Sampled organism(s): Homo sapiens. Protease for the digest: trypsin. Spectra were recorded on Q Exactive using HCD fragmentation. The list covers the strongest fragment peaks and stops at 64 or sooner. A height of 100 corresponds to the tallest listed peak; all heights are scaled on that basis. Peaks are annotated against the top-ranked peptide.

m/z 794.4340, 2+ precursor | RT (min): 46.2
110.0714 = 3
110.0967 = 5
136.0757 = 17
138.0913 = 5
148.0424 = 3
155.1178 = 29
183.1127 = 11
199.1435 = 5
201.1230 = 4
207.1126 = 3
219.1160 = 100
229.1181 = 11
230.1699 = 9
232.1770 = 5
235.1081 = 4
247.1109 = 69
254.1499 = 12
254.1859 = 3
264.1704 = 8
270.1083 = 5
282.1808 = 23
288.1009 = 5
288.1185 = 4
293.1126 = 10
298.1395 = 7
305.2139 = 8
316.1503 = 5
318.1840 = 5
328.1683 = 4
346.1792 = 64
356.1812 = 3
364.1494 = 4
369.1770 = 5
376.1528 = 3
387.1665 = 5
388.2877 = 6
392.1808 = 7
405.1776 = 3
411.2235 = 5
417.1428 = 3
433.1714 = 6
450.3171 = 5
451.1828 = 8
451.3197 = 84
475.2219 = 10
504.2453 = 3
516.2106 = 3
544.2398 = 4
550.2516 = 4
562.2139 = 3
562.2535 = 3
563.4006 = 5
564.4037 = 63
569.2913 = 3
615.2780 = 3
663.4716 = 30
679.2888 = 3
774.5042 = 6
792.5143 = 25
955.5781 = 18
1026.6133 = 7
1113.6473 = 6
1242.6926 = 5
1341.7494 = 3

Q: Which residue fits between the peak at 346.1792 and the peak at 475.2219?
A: For a gap of 129.0427, the match is glutamate (E), with residue mass 129.0426.

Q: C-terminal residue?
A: Lysine, K.

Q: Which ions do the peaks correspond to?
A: 451.3197 y1, 564.4037 y2, 663.4716 y3, 792.5143 y4, 955.5781 y5, 1026.6133 y6, 1113.6473 y7, 1242.6926 y8, 1341.7494 y9, 247.1109 b2, 346.1792 b3, 475.2219 b4, 562.2535 b5, 774.5042 y4-H2O, 183.1127 b2-CH4SO, 282.1808 b3-CH4SO, 328.1683 b3-H2O, 411.2235 b4-CH4SO, 544.2398 b5-H2O, 569.2913 b6-CH4SO, 615.2780 b6-H2O, 219.1160 a2, 318.1840 a3, 199.1435 int(VV), 201.1230 int(VE-CO), 207.1126 int(AY-CO), 229.1181 int(VE), 235.1081 int(AY), 270.1083 int(ESA-H2O), 288.1185 int(ESA), 293.1126 int(YE), 298.1395 int(VES-H2O), 316.1503 int(VES), 364.1494 int(AYE), 392.1808 int(YEV), 451.1828 int(ESAY), 136.0757 imm Y, 305.2139 intact tag

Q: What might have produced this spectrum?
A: M(+15.99)VVESAYEVIK(+304.21)
Est. probability: 99%

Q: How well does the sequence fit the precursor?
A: The deviation from the calculated m/z of 794.4348 is -1.0 ppm.

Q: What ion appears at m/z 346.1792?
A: mz=346.1792; ion=b3; description=the first 3 residues (MVV), charge 1+